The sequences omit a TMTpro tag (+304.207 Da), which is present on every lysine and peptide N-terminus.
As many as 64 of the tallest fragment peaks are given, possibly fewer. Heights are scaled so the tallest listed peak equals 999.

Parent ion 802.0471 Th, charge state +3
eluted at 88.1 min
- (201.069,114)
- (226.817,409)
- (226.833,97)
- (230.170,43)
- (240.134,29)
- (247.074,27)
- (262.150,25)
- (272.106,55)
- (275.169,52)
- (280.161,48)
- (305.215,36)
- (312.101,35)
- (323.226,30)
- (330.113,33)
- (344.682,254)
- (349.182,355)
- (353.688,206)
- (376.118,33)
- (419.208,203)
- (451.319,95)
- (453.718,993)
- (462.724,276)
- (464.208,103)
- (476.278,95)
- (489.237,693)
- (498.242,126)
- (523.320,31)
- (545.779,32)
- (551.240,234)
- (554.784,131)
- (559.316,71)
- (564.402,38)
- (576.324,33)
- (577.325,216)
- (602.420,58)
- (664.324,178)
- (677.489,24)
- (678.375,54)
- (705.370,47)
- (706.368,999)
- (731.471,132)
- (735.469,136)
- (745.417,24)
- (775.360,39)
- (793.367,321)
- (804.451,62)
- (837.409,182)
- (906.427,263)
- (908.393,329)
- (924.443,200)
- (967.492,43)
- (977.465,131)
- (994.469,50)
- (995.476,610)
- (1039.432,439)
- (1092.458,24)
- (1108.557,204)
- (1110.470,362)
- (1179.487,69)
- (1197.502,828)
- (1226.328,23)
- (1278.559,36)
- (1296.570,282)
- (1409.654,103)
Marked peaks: 262.150 = y2, 349.182 = y3, 464.208 = y4, 551.240 = y5, 664.324 = y6, 793.367 = y7, 908.393 = y8, 1039.432 = y9, 1110.470 = y10, 1197.502 = y11, 1296.570 = y12, 1409.654 = y13, 476.278 = b2, 577.325 = b3, 706.368 = b4, 837.409 = b5, 924.443 = b6, 995.476 = b7, 1108.557 = b8, 775.360 = y7-H2O, 1092.458 = y10-H2O, 1179.487 = y11-H2O, 1278.559 = y12-H2O, 559.316 = b3-H2O, 906.427 = b6-H2O, 977.465 = b7-H2O, 678.375 = a4, 247.074 = internal-MD, 376.118 = internal-MDE, 305.215 = intact tag
Best match: GNTEMSALVSAMDEISDSSR
Certainty: very high
Close rivals: nothing close
Mods: only the fixed ones; Formula: C90[13C]7H163N25[15N]2O39S2; Precursor mass error: -1.0 ppm; Matched intensity: 60%; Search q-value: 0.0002; Species: Bdellovibrio bacteriovorus; Order taken from the database: G1-N2, S19-R20

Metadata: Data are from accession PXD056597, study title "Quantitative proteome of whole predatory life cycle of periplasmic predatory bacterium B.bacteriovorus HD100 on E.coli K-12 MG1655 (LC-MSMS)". The origin of the sample is Bdellovibrio bacteriovorus HD100. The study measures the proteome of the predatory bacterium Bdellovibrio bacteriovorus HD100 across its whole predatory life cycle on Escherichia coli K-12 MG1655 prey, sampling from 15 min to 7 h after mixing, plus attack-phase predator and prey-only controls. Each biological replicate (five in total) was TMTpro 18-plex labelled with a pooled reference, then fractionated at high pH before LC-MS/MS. Sample details: strain: HD100 and K-12 MG1655; material: cell pellet; genotype: wild type; medium: Ca/HEPES buffer. Proteins were proteolysed with trypsin. Instrument = Orbitrap Fusion Lumos.